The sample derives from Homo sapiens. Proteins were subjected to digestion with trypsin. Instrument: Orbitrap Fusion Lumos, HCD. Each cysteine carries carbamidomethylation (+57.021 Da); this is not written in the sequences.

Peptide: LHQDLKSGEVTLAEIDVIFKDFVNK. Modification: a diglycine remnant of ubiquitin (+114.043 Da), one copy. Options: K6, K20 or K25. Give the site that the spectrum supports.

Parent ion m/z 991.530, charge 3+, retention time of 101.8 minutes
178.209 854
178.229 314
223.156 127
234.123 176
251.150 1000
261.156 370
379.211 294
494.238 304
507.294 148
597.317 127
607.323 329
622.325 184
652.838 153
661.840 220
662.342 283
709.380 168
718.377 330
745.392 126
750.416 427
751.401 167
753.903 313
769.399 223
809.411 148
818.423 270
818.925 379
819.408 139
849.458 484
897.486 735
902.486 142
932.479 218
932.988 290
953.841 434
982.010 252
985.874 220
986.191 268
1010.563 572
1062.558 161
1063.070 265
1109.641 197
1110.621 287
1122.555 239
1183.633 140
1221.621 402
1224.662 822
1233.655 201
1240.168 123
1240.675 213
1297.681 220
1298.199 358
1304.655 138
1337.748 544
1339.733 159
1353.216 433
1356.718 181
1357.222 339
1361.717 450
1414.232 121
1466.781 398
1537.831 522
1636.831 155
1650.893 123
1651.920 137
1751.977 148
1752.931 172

It is K6, and not K20, that fits y7 at 897.486, y8 at 1010.563 and y11 at 1337.748. Ion(s) y7 at 897.486, y8 at 1010.563 and y10 at 1224.662: match for K6, no match for K25. The position is K6, as in LHQDLK(+114.04)SGEVTLAEIDVIFKDFVNK.

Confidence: confident
Fragment ions: y2 +NK 261.156; y4 +FV 507.294; y5 +D 622.325; y6 +K 750.416; y7 +F 897.486; y8 +I 1010.563; y9 +V 1109.641; y10 +D 1224.662; y11 +I 1337.748; y12 +E 1466.781; y13 +A 1537.831; y14 +L 1650.893; y15 +T 1751.977; y19^2 1062.558; y20^2 +K(+114.04) 1183.633; y21^2 +L 1240.168; y22^2 +D 1297.681; y23^2 +Q 1361.717; y24^3 +H 953.841; b2 +LH 251.150; b3 +Q 379.211; b4 +D 494.238; b5 +L 607.323; b6 +K(+114.04) 849.458; b9 +SGE 1122.555; b10 +V 1221.621; b11^2 +T 661.840; b12^2 +L 718.377; b13^2 +A 753.903; b14^2 +E 818.423; b16^2 +ID 932.479; b17^2 +V 982.010; b21^2 1233.655; b23^2 +FV 1356.718; y23-NH3^2 1353.216; b11-H2O 1304.655; b11-H2O^2 652.838; b12-H2O^2 709.380; b13-NH3^2 745.392; b14-H2O^2 809.411; a2 223.156; b11^2 13C 662.342; b14^2 13C 818.925; b16^2 13C 932.988; y21^2 13C 1240.675; b23^2 13C 1357.222